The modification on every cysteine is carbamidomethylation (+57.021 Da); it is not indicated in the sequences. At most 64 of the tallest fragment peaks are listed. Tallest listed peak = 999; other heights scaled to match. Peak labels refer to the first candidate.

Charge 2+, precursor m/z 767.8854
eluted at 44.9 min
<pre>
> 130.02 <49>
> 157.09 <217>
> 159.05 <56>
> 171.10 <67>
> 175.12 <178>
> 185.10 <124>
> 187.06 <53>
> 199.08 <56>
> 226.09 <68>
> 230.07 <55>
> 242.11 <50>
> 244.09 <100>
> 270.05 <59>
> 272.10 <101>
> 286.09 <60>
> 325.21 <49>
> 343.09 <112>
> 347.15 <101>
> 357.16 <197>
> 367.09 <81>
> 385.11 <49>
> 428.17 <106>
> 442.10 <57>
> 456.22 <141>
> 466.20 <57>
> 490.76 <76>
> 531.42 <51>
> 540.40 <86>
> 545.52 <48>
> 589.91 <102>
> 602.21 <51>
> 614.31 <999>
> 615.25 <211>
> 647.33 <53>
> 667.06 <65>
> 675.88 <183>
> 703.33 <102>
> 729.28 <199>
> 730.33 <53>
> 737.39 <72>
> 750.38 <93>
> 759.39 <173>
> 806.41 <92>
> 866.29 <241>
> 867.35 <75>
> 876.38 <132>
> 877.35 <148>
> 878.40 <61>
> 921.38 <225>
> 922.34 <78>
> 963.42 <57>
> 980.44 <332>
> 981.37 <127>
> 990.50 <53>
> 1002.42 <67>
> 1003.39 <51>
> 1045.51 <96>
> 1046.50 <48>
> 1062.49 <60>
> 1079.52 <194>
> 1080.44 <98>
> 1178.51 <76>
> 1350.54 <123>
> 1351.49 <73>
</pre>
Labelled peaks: 157.09 [a2 or y1-H2O], 175.12 [y1], 185.10 [b2], 242.11 [b3], 272.10 [y2-H2O], 347.15 [y3], 357.16 [b4], 428.17 [y4-H2O or a5], 456.22 [b5], 490.76 [y9^2], 540.40 [y10^2], 589.91 [y11^2], 614.31 [y6], 615.25 [y6 isotope], 647.33 [y12^2], 675.88 [y13^2], 729.28 [y7], 730.33 [y7 isotope], 806.41 [b8], 866.29 [y8], 867.35 [y8 isotope], 921.38 [b9], 922.34 [b9 isotope], 963.42 [y9-NH3], 980.44 [y9], 981.37 [y9 isotope], 990.50 [a10], 1062.49 [y10-NH3], 1079.52 [y10], 1080.44 [y10 isotope], 1178.51 [y11], 1350.54 [y13], 1351.49 [y13 isotope]
Candidates, best first:
1. AIGDVVNHDPAVGDR - 0.99
Chemical formula: C64H103N21O23; Mass error: +1.7 ppm; Share of listed intensity explained: 69%; Bonds covered: 10 of 14; Species: Homo sapiens; Termini: one end was not made by the enzyme; Residues the ladder does not order: A1-I2, P10-V12, G13-D14

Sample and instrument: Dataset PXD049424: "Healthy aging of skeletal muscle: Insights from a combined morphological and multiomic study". Source species: Homo sapiens. Recorded for this sample: material: skeletal muscle biopsy; clinical group: healthy (no neuromuscular disorder); extract: whole tissue protein lysate, tryptic digest. Protein digestion was performed with trypsin. Instrument and fragmentation method: Orbitrap Fusion Lumos, HCD. MS2 resolution: low (0.5 m/z tolerance).